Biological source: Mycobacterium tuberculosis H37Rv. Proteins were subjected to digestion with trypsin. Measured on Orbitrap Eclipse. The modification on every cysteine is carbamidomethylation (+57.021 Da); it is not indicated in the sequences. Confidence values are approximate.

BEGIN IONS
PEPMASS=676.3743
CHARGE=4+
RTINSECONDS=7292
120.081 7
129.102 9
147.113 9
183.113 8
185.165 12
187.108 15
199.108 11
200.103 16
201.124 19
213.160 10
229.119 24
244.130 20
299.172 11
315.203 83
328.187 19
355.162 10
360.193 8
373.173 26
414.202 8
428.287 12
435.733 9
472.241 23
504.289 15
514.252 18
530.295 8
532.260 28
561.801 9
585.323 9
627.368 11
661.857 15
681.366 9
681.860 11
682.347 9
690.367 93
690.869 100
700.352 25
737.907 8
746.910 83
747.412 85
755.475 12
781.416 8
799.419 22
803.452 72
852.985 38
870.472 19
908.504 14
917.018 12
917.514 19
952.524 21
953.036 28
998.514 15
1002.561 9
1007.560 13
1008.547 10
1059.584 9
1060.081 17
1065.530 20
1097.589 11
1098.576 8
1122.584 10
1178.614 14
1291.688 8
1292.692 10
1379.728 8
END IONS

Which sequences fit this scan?
SGVEVLDVAQVLLGSLDHDKAQLPAK
Est. probability: 99%

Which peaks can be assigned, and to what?
y1-H2O 129.10, y1 147.11, int VL-CO 185.17, int AQ 200.10, y2-NH3 201.12, int VL 213.16, int VE 229.12, b3 244.13, int VAQ 299.17, y3 315.20, int VEV 328.19, b4-H2O 355.16, b4 373.17, int DVAQ 414.20, y4 428.29, b5 472.24, y9²⁺ 504.29, y10²⁺ 561.80, b6 585.32, y12²⁺ 661.86, y13-H2O²⁺ 681.37, y13-NH3²⁺ 681.86, b7-H2O 682.35, y13²⁺ 690.37, y13²⁺ M+1 690.87, b7 700.35, y14-H2O²⁺ 737.91, y14²⁺ 746.91, y14²⁺ M+1 747.41, y7 755.48, b8-H2O 781.42, b8 799.42, y15²⁺ 803.45, y16²⁺ 852.99, y17-NH3²⁺ 908.50, y17²⁺ 917.02, y17²⁺ M+1 917.51, y18²⁺ 952.52, b10 998.51, y9 1007.56, y20²⁺ 1059.58, y20²⁺ M+1 1060.08, b11 1097.59, y10 1122.58, y13 1379.73

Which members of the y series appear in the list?
y1, y3, y4, y7, y9, y10, y12, y13, y14, y15, y16, y17, y18 and y20.

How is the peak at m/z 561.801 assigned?
At m/z 561.801: y10²⁺, corresponding to the last 10 residues (DHDKAQLPAK), charge 2+.

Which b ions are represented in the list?
b3, b4, b5, b6, b7, b8, b10 and b11.